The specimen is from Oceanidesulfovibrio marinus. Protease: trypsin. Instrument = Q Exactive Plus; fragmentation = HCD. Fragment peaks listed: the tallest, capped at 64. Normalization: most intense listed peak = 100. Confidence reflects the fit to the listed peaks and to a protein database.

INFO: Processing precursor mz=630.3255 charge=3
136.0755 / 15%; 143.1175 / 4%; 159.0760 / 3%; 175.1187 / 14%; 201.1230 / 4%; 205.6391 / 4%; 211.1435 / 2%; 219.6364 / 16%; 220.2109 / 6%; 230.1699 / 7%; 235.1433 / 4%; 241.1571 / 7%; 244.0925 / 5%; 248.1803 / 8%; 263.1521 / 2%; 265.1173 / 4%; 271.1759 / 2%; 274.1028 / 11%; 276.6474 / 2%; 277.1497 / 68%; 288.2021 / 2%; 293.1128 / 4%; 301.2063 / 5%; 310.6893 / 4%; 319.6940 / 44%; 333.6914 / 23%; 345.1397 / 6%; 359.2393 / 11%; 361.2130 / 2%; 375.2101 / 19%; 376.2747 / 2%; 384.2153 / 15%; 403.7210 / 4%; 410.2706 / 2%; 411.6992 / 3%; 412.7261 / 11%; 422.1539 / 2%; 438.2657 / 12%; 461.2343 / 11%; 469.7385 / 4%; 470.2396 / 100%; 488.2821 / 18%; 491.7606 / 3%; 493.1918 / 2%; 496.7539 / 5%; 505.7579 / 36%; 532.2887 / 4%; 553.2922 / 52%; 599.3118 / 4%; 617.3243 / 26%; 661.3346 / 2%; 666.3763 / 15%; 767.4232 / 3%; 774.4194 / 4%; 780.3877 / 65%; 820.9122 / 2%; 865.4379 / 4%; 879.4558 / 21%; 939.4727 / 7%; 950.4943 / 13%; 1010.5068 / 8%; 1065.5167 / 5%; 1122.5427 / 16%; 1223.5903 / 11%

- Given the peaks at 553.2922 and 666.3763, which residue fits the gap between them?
  Spacing 113.0841 -> leucine or isoleucine (L/I), residue mass 113.0841.

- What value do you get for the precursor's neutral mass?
  First m/z − 1.00728, then × 3: 1887.955 Da.

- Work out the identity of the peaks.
  imm(Y): 136.0755
int TG: 159.0760
y1: 175.1187
b2(2+): 219.6364
tag ion: 230.1699
int GDA: 244.0925
int YE-CO: 265.1173
y2-NH3: 271.1759
int TGD: 274.1028
b3(2+): 277.1497
y2: 288.2021
int YE: 293.1128
b1: 301.2063
b4(2+): 333.6914
int TGDA: 345.1397
y3: 359.2393
b5-H2O(2+): 375.2101
b5(2+): 384.2153
b6-H2O(2+): 403.7210
a2: 410.2706
b6(2+): 412.7261
int YEE: 422.1539
b2: 438.2657
b7-H2O(2+): 461.2343
b7(2+): 470.2396
y4: 488.2821
int YEEA: 493.1918
b8-H2O(2+): 496.7539
b8(2+): 505.7579
b3: 553.2922
y5-H2O: 599.3118
y5: 617.3243
b4: 666.3763
b5: 767.4232
y6: 780.3877
y7: 879.4558
b7: 939.4727
y8: 950.4943
b8: 1010.5068
y9: 1065.5167
y10: 1122.5427
y11: 1223.5903

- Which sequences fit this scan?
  {"[+229.1629]-AHDITGDAVYEEALR": 0.99}

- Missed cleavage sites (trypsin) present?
  Count: 0.

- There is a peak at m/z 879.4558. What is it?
  mz=879.4558; ion=y7; description=the last 7 residues (VYEEALR), charge 1+

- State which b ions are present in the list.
  b1, b2, b3, b4, b5, b6, b7 and b8.

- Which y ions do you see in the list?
  y1, y2, y3, y4, y5, y6, y7, y8, y9, y10 and y11.